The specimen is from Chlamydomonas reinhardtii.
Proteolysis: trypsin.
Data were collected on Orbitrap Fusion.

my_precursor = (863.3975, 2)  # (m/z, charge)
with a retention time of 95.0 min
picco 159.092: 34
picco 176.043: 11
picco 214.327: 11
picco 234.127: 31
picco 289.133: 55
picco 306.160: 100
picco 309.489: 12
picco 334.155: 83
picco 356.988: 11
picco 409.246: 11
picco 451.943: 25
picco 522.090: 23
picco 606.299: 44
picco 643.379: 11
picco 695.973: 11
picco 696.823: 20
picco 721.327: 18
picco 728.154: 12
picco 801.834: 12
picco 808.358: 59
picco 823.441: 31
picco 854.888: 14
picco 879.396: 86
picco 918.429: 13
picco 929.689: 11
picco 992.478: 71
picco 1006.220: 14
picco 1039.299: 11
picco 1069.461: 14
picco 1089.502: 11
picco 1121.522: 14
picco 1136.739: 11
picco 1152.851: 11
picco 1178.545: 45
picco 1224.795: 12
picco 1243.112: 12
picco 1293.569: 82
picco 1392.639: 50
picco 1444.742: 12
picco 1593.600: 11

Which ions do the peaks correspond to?
159.092 (imm(W)), 306.160 (a2), 334.155 (b2), 606.299 (y5), 696.823 (y13++), 721.327 (y6), 808.358 (y7), 854.888 (parent-NH3++), 879.396 (y8), 918.429 (b8), 992.478 (y9), 1121.522 (y10), 1178.545 (y11), 1293.569 (y12), 1392.639 (y13)

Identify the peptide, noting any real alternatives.
1. WFVDGELASDYNGPR	0.99

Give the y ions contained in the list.
y5, y6, y7, y8, y9, y10, y11, y12 and y13.

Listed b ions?
b2 and b8.

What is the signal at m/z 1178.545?
The peak at m/z 1178.545 comes from y11, that is, the last 11 residues (GELASDYNGPR), charge 1+.